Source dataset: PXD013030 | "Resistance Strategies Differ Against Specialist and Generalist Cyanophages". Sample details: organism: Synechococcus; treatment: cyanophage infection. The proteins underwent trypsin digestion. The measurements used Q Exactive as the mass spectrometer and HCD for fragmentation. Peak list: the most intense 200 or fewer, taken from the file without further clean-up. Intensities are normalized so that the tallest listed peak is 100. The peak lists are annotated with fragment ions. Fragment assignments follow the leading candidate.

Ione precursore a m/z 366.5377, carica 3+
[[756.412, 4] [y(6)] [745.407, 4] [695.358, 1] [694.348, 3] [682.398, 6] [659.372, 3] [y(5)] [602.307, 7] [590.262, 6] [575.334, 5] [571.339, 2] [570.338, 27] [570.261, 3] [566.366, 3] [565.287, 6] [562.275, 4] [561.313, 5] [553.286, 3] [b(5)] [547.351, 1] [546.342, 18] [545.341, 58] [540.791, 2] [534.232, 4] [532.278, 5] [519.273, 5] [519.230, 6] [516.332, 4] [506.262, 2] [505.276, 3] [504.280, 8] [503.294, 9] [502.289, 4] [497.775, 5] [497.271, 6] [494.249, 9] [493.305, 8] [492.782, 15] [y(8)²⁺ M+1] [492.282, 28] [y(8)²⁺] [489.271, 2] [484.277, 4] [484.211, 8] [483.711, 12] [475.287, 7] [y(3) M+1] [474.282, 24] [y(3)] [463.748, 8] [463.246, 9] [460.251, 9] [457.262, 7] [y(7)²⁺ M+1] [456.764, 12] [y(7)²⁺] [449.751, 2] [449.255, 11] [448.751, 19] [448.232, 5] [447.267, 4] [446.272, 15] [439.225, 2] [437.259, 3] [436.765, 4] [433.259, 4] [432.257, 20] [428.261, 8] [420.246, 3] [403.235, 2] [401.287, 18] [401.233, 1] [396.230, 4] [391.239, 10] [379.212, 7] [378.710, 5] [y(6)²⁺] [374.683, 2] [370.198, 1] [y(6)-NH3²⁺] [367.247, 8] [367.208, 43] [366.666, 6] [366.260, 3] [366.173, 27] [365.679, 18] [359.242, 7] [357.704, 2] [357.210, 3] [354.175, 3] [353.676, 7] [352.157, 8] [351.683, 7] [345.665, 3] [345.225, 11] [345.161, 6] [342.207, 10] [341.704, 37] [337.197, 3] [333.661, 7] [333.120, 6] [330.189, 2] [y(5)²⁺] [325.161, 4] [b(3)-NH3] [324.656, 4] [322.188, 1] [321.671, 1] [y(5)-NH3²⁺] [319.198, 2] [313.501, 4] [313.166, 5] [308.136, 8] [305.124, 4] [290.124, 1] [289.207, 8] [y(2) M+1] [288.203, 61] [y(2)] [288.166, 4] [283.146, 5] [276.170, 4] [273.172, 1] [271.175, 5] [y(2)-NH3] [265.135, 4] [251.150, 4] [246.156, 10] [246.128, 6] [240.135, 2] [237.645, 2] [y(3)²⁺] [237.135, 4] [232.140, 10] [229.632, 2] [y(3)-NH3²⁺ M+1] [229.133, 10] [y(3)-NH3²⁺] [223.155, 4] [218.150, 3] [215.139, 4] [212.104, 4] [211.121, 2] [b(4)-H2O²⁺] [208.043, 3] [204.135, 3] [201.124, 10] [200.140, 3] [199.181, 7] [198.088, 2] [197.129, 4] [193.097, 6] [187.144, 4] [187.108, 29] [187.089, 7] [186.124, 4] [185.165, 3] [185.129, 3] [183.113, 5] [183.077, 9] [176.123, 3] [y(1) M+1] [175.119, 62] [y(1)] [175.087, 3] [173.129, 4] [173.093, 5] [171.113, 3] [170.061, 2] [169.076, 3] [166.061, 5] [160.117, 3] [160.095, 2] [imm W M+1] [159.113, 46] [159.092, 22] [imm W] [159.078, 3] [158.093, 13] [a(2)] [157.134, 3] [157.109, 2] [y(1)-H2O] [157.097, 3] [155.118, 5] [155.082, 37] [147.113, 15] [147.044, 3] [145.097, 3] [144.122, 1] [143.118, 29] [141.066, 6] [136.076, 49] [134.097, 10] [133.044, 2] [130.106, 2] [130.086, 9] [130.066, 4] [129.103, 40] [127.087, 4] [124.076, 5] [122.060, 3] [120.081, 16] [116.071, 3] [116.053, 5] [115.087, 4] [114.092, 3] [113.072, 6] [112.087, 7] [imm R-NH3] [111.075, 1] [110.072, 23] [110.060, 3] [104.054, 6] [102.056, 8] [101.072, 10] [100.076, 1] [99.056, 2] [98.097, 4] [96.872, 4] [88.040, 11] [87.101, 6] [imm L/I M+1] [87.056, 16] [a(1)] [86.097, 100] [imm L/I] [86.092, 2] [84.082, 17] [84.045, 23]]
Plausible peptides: {"NARPNAWLR": "very high"}
Calculated mass: 1096.5890 Da
Precursor mass error: +2.1 ppm
Observed mass: 1096.591 Da
Residues whose order the peaks leave open: none